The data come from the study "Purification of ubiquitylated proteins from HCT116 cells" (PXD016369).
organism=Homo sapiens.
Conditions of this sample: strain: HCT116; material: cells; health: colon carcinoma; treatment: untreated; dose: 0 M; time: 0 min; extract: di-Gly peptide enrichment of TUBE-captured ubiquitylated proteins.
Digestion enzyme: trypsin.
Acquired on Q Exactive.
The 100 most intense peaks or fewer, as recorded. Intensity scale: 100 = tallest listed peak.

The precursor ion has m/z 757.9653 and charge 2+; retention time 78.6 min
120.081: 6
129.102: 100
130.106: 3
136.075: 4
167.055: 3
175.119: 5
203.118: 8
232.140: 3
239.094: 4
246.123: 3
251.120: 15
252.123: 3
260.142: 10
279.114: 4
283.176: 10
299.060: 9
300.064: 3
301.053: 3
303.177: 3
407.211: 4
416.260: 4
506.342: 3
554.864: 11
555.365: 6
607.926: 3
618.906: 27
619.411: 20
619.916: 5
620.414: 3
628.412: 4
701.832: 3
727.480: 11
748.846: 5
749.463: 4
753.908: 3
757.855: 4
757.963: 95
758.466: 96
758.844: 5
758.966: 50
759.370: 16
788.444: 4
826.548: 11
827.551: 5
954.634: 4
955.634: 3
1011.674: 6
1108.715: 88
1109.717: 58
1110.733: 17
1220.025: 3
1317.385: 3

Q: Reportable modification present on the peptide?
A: No, none.

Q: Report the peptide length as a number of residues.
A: The peptide is 14 residues long.

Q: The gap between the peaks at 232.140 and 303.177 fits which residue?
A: Between the peaks lies a gap of 71.037, matching alanine (A), for which the residue mass is 71.037.

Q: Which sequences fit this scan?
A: FMKPGKVVLVLAGR
Confidence: very strong, 99%

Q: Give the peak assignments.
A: [(120.08, "imm F"), (175.12, "y_1"), (232.14, "y_2"), (251.12, "a_2"), (252.12, "a_2 iso1"), (260.14, "internal-MK"), (279.11, "b_2"), (283.18, "internal-KPG"), (303.18, "y_3"), (407.21, "b_3"), (416.26, "y_4"), (506.34, "y_10^2"), (554.86, "y_11^2"), (555.37, "y_11^2 iso1"), (618.91, "y_12^2"), (619.41, "y_12^2 iso1"), (619.92, "y_12^2 iso2"), (620.41, "y_12^2 iso3"), (628.41, "y_6"), (727.48, "y_7"), (757.96, "p^2"), (758.47, "p^2 iso1"), (758.97, "p^2 iso2"), (788.44, "b_7"), (826.55, "y_8"), (827.55, "y_8 iso1"), (954.63, "y_9"), (955.63, "y_9 iso1"), (1011.67, "y_10"), (1108.72, "y_11"), (1109.72, "y_11 iso1")]

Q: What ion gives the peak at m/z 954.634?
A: mz=954.634; ion=y_9; description=the last 9 residues (KVVLVLAGR), charge 1+

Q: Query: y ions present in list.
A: y1, y2, y3, y4, y6, y7, y8, y9, y10, y11 and y12.